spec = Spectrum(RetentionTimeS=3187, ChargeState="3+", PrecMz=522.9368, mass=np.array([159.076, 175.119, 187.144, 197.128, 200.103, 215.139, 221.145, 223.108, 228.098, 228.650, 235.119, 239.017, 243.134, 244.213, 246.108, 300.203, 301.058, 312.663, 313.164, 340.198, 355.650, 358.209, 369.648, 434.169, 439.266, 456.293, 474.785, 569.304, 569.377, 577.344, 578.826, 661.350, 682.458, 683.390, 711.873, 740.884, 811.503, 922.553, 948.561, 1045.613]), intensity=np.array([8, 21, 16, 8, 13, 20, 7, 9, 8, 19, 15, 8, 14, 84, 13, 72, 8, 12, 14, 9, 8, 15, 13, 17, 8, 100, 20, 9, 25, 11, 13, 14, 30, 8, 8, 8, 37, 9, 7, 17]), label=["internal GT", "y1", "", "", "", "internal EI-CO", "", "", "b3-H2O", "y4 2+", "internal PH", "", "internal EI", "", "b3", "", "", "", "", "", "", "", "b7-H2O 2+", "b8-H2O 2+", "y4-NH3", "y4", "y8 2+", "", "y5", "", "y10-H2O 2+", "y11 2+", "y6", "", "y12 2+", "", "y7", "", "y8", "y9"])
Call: SGTM[+15.9949]EPHEIIPALR, probability 99%
Calculated monoisotopic mass: 1565.7872 Da | Share of listed intensity explained: 56% | Source protein: EF-hand calcium-binding domain containing protein (EHI_197510, C4LVG7) | Location: 175-188 | Organism: Entamoeba histolytica | Neutral mass: 1565.789 Da | Order not fixed by the main ion series: S1-G2, M4-E5, P11-L13

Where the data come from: Taxonomy: Entamoeba histolytica HM-1:IMSS. Experimental condition: strain: HM-1:IMSS; material: trophozoites; genotype: HA-EhRacM overexpression; treatment: DSP crosslinking; medium: BIS medium; extract: anti-HA co-immunoprecipitation eluate. Proteins were subjected to digestion with trypsin. Spectra were acquired on Orbitrap Fusion Lumos.